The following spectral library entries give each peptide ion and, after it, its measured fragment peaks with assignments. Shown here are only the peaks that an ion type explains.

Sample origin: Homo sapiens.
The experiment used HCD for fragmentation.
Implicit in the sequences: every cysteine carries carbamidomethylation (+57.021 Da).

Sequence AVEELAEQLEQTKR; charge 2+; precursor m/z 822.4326
101.072	13	Q immonium
102.055	9	E immonium
143.118	45	a2
171.113	50	b2
175.119	33	y1
201.087	9	internal-AE
215.139	7	internal-EL-CO
229.118	8	internal-VE
241.082	7	internal-EE-H2O
243.134	9	internal-EL
258.109	10	internal-EQ
259.093	29	internal-EE
300.156	28	b3
303.214	7	y2
354.166	14	internal-EEL-H2O
358.161	7	internal-VEE
371.193	9	internal-EQL
372.176	14	internal-EEL
401.204	8	a4
404.262	10	y3
429.198	51	b4
443.214	10	internal-EELA
514.288	10	a5
532.321	20	y4
542.283	18	b5
551.797	9	y9^2+
608.340	14	y10^2+
613.319	13	b6
661.364	32	y5
672.860	10	y11^2+
673.359	11	y11^2+ iso1
728.376	9	y12-H2O^2+
737.381	28	y12^2+
742.362	7	b7
774.447	32	y6
885.486	7	y7-NH3
902.506	37	y7
1013.538	7	y8-H2O
1014.528	7	y8-NH3
1031.548	64	y8
1085.568	7	y9-NH3
1102.586	100	y9
1215.670	36	y10
1344.714	17	y11
1473.756	13	y12
Reliability: 0.99

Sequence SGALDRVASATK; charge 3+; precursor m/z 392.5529
101.072	12	internal-GA-CO
117.067	61	a2
129.067	6	internal-GA
129.103	100	y1-H2O
130.087	77	y1-NH3
145.061	89	b2
147.113	98	y1
157.134	25	internal-AL-CO
185.129	11	internal-AL
198.088	8	b3-H2O
216.099	20	b3
230.151	20	y2-H2O
248.162	42	y2
258.146	6	internal-VAS
319.200	8	y3
366.723	23	y7^2+
406.231	13	y4
424.237	30	y8^2+
471.775	8	y9-H2O^2+
477.271	7	y5
480.780	65	y9^2+
507.291	5	y10-H2O^2+
516.302	49	y10^2+
535.803	10	y11-H2O^2+
544.809	70	y11^2+
600.312	9	b6
770.420	13	b8
Reliability: 0.99

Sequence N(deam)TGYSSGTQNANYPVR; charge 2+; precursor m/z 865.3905
101.072	14	Q immonium
136.076	86	Y immonium
175.119	81	y1
199.072	14	b2-H2O
217.082	29	b2
256.093	61	b3-H2O
274.104	35	b3
371.241	89	y3
409.172	27	internal-TGYS
534.304	30	y4
648.347	14	y5
719.387	25	y6
833.427	44	y7
961.488	28	y8
1062.528	10	y9
1119.556	60	y10
1206.587	79	y11
1293.620	100	y12
Reliability: 0.99